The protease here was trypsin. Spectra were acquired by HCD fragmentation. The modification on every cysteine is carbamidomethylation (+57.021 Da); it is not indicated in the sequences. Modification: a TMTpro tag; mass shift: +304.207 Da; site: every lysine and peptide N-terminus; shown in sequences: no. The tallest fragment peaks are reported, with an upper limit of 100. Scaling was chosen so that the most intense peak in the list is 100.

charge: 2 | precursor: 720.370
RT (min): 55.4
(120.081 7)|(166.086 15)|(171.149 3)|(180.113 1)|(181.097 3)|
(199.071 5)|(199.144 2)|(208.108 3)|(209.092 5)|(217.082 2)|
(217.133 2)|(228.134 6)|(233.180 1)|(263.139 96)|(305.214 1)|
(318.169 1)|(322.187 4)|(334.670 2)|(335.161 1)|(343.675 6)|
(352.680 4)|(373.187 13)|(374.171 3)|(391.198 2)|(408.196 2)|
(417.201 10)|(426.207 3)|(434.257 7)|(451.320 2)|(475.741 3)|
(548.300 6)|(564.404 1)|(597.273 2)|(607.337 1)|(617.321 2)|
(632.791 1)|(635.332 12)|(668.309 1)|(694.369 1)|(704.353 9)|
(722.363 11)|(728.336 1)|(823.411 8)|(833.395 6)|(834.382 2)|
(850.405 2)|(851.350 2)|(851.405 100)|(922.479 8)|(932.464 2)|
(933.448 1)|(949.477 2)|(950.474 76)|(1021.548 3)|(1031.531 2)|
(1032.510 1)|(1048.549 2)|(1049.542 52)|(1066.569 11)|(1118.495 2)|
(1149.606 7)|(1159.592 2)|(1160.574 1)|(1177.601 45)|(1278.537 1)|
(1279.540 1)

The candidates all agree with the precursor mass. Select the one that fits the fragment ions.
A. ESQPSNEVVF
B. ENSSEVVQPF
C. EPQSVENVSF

Answer: B, ENSSEVVQPF. The counts of b and y ions that match are 2 for A, 11 for B and 2 for C.

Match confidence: 99%
Assigned peaks:
b5: 851.405
y2: 263.139
b6: 950.474
b7: 1049.542
b8: 1177.601
y1: 166.086
y3-H2O: 373.187
b3: 635.332
b4: 722.363
b4-H2O: 704.353
a6: 922.479
a5: 823.411
b1: 434.257
a8: 1149.606
imm(F): 120.081
b5-H2O: 833.395
int(VQ): 228.134
b2: 548.300
int(SE-H2O): 199.071
a7: 1021.548
y3-NH3: 374.171
int(VV-CO): 171.149
int(VV): 199.144
b6-H2O: 932.464
b3-H2O: 617.321
int(SE): 217.082
b8-H2O: 1159.592
b5-NH3: 834.382
y3: 391.198
b7-H2O: 1031.531
b8-NH3: 1160.574
intact tag: 305.214
a4: 694.369
a3: 607.337
b7-NH3: 1032.510
b6-NH3: 933.448